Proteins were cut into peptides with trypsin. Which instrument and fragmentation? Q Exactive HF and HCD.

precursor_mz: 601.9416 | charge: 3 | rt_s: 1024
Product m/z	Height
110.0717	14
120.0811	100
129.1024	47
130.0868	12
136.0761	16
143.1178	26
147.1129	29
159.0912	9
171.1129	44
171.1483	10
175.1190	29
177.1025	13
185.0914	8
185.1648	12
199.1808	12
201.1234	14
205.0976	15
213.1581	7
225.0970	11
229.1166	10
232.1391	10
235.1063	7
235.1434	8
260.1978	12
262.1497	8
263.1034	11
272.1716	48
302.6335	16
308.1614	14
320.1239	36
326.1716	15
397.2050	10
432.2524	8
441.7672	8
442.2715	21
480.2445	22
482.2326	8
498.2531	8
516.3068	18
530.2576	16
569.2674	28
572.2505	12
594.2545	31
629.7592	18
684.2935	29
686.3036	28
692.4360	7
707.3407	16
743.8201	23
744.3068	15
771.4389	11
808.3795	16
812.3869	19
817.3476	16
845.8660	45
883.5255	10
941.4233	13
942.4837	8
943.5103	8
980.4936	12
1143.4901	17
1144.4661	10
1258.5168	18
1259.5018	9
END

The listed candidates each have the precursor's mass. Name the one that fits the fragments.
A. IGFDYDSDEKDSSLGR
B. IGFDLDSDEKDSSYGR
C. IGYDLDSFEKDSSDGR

B, that is, IGFDLDSDEKDSSYGR. For the b and y ions, the match counts are 8 for A, 16 for B and 5 for C.

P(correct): 99%
Peak identities: 120.0811 = imm F; 136.0761 = imm Y; 143.1178 = a2; 171.1129 = b2; 175.1190 = y1; 177.1025 = int GF-28; 201.1234 = int DL-28; 205.0976 = int GF; 229.1166 = int DL; 232.1391 = y2; 235.1063 = int FD-28; 263.1034 = int FD; 320.1239 = int GFD; 482.2326 = y4; 569.2674 = y5; 572.2505 = y10^2; 629.7592 = y11^2; 684.2935 = y6; 686.3036 = y12^2; 743.8201 = y13^2; 812.3869 = y7; 817.3476 = y14^2; 845.8660 = y15^2; 941.4233 = y8; 1143.4901 = y10; 1258.5168 = y11